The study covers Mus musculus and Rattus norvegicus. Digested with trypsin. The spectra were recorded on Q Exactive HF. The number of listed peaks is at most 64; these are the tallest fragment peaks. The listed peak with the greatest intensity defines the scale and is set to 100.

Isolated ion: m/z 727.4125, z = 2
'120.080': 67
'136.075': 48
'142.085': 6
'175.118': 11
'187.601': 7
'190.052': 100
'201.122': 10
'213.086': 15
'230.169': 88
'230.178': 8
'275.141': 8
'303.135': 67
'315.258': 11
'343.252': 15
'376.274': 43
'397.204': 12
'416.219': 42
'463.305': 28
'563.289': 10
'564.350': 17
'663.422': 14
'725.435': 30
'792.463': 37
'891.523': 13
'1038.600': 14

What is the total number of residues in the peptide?
10 residues.

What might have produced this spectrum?
[Acetyl]-M[Oxidation]LLFVEVTSK[TMT6plex]
Confidence in the match: very strong, 99%
Alternative assignments: nothing close

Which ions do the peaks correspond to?
120.080	imm(F)
190.052	b1
201.122	int(VT)
230.169	intact tag
275.141	a2
303.135	b2
376.274	y1
416.219	b3
463.305	y2
563.289	b4
564.350	y3
663.422	y4
792.463	y5
891.523	y6
1038.600	y7

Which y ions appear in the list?
y1, y2, y3, y4, y5, y6 and y7.

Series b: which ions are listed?
b1, b2, b3 and b4.